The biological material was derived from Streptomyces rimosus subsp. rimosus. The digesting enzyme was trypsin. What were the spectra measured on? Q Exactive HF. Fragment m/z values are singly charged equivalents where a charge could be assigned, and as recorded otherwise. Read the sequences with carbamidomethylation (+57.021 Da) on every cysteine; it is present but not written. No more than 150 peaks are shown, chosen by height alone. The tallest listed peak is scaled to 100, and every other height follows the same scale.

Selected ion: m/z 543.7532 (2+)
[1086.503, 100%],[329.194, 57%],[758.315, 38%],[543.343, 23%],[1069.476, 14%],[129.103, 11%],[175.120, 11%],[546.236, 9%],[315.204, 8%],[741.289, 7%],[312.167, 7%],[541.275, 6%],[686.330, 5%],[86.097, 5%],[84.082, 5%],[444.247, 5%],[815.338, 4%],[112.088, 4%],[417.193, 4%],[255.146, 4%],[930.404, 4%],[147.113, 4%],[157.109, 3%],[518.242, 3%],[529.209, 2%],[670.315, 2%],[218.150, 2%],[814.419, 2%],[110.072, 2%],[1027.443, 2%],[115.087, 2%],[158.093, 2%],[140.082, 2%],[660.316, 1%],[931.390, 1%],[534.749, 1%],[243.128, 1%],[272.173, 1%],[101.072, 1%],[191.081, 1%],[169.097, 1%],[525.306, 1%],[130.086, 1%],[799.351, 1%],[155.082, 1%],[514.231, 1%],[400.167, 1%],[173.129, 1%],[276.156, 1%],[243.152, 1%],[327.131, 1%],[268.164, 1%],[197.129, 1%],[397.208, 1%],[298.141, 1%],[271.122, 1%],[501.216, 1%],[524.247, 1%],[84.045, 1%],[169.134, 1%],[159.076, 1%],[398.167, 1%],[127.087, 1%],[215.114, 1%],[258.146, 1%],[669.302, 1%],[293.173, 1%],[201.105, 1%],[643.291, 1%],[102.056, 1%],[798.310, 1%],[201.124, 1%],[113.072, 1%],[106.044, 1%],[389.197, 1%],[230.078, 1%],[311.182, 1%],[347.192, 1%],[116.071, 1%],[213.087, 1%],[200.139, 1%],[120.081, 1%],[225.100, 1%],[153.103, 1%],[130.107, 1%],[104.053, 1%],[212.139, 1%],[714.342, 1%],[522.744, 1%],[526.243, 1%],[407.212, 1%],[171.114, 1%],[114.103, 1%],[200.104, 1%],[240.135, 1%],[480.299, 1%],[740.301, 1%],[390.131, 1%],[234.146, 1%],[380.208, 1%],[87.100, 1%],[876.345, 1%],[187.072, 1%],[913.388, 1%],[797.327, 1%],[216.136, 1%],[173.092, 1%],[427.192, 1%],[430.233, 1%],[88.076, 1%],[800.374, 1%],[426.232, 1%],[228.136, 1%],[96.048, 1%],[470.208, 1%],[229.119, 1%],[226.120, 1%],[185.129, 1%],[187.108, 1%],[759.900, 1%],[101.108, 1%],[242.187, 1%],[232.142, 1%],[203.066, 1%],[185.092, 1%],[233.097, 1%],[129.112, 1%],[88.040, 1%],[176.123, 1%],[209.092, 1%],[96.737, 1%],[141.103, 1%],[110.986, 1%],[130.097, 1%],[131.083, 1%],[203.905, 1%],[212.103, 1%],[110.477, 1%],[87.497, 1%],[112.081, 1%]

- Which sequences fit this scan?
  RMEEPDGPR (almost certain)

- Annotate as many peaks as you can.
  [(1086.50, "parent"), (329.19, "y3"), (758.32, "b6"), (175.12, "y1"), (546.24, "b4"), (741.29, "b6-NH3"), (312.17, "y3-NH3"), (541.28, "y5"), (815.34, "b7"), (112.09, "imm. R-NH3"), (417.19, "b3"), (255.15, "y2-NH3"), (930.40, "y8"), (157.11, "y1-H2O"), (518.24, "a4"), (529.21, "b4-NH3"), (670.32, "y6"), (158.09, "y1-NH3"), (534.75, "parent-H2O 2+"), (272.17, "y2"), (155.08, "GP internal"), (400.17, "b3-NH3"), (271.12, "b2-NH3"), (524.25, "y5-NH3"), (84.05, "imm. E-H2O"), (127.09, "GP-CO internal"), (643.29, "b5"), (102.06, "imm. E"), (798.31, "b7-NH3"), (389.20, "a3"), (311.18, "y3-H2O"), (213.09, "PD internal"), (104.05, "imm. M"), (740.30, "b6-H2O"), (390.13, "MEE internal"), (797.33, "b7-H2O"), (427.19, "y4-NH3"), (185.09, "PD-CO internal"), (129.11, "a1"), (88.04, "imm. D"), (176.12, "y1 M+1")]

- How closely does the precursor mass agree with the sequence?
  Error -0.5 ppm vs. calculated m/z 543.7535.

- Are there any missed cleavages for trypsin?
  1; cleavage was missed after R1.